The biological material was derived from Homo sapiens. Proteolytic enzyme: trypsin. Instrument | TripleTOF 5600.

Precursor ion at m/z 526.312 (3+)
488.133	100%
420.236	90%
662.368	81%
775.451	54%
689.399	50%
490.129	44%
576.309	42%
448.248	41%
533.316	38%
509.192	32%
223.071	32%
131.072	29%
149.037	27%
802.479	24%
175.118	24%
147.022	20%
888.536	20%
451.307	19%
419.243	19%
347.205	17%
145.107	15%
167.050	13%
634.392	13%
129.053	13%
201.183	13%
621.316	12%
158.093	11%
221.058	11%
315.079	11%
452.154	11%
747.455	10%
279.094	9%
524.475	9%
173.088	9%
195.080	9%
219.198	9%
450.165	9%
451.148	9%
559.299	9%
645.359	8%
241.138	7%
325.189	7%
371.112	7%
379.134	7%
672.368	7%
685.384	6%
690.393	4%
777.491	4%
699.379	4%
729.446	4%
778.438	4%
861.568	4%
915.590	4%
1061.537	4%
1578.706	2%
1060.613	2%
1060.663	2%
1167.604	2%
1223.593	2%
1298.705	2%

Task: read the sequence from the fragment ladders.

The 3+ precursor ion, m/z 526.312, has neutral mass 1575.914 Da.

In the y series, reading runs from the C-terminus and begins at water plus a proton (19.018):
y1 175.118: +156.100 = R
y3 347.205: +172.087 = a gap, perhaps A + T
y4 448.248: +101.043 = T
y5 576.309: +128.061 = Q
y6 689.399: +113.090 = L/I
y7 802.479: +113.080 = L/I
Spacing between the final y ion and MH+: 774.44 = an unread stretch

Starting from a proton (1.007), the b series reads from the N-terminus:
b1 420.236: +419.229 = D with the terminal +304.21
b2 533.316: +113.080 = L/I
b3 662.368: +129.052 = E
b4 775.451: +113.083 = L/I
b5 888.536: +113.085 = L/I

Partial sequence: [+304.2054]-DLELLLQT{172.087}R. L = Leu or Ile.

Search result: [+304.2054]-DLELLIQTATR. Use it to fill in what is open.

Gap 172.087 -> AT (172.085)
Calculated mass 1575.914 Da; observed 1575.914 Da.

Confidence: 99%
Ion assignments:
* 420.236 = b1
* 662.368 = b3
* 775.451 = b4
* 689.399 = y6
* 576.309 = y5
* 448.248 = y4
* 533.316 = b2
* 802.479 = y7
* 175.118 = y1
* 888.536 = b5
* 347.205 = y3
* 158.093 = y1-NH3
* 747.455 = a4
* 672.368 = y6-NH3